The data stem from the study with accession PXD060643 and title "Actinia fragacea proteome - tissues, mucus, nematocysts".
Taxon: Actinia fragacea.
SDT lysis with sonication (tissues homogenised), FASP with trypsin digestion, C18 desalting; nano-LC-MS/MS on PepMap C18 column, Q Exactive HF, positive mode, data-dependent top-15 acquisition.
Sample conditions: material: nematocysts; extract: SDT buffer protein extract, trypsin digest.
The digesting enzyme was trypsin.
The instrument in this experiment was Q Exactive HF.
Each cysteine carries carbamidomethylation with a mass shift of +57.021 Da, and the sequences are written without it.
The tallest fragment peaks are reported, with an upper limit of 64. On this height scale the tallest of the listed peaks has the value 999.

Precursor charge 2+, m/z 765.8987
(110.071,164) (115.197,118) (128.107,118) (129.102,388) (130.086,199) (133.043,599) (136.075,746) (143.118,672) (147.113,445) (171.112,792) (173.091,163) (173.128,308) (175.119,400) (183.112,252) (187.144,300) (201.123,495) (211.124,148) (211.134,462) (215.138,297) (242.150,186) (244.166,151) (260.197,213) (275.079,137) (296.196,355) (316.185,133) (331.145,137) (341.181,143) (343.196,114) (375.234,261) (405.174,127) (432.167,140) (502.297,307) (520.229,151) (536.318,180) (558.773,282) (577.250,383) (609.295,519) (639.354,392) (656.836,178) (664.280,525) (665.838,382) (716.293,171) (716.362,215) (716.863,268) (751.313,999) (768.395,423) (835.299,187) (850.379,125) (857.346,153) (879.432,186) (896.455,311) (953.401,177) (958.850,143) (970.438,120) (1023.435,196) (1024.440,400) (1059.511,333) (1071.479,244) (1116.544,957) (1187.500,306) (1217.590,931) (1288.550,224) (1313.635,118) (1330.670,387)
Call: VTITGYQEHNQLK, probability 99%
PTMs: none
Elemental formula: C67H107N19O22
From protein: Uncharacterized protein LOC116295926 (LOC116295926, A0A6P8I4M2)
Residues whose order the peaks leave open: N10-Q11
Fragment ions: y_1 (147.113); y_2 (260.197); y_4 (502.297); y_5 (639.354); y_6 (768.395); y_7 (896.455); y_8 (1059.511); y_9 (1116.544); y_9^2 (558.773); y_10 (1217.590); y_10^2 (609.295); y_11 (1330.670); y_11^2 (665.838); y_12^2 (716.362); b_2 (201.123); y_1-H2O (129.102); y_1-NH3 (130.086); y_7-NH3 (879.432); y_11-NH3 (1313.635); y_11-H2O^2 (656.836); b_2-H2O (183.112); b_3-H2O (296.196); a_2 (173.128); int(TI-CO) (187.144); int(TI) (215.138); int(QL) (242.150); int(TIT) (316.185); immonium H (110.071); immonium Y (136.075); y_12^2 M+1 (716.863)